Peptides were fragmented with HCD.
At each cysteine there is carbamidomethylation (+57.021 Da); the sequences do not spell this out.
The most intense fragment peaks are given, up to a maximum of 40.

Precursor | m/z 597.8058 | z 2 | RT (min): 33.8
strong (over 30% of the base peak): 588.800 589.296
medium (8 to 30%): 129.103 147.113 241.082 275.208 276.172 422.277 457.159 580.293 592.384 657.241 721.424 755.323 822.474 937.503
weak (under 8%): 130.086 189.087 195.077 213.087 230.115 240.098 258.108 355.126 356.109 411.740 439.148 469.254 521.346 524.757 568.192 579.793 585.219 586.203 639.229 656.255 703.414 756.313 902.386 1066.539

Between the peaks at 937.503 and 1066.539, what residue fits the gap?
That is a gap of 129.036, so it matches glutamate (E) (residue mass 129.043).

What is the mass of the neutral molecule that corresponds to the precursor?
Neutral mass = 2 × (m/z − 1.00728) = 1193.597 Da.

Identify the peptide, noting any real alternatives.
QEDTEAVFKK (99%)

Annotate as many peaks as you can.
precursor-NH3 2+ 589.296, precursor-H2O 2+ 588.800, y1-H2O 129.103, y8 937.503, y3 422.277, y5 592.384, y2 275.208, y1 147.113, internal FK 276.172, b7-H2O 755.323, y6 721.424, b6-NH3 657.241, y7 822.474, b4-NH3 457.159, b2-NH3 241.082, b7-NH3 756.313, y4 521.346, a2 230.115, b5-NH3 586.203, b2-H2O 240.098, y7 2+ 411.740, y1-NH3 130.086, b6-H2O 656.255, b8-H2O 902.386, y9 1066.539, b2 258.108, b3-H2O 355.126, b3-NH3 356.109, y6-H2O 703.414, y8 2+ 469.254, b9 2+ 524.757, b5-H2O 585.219

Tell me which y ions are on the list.
y1, y2, y3, y4, y5, y6, y7, y8 and y9.

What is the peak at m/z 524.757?
Peak at m/z 524.757, assigned b9 2+: the first 9 residues (QEDTEAVFK), charge 2+.

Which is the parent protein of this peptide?
U3 small nucleolar RNA-associated protein 6 homolog (UTP6, Q9NYH9), residues 454 to 463.

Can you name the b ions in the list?
b2 and b9.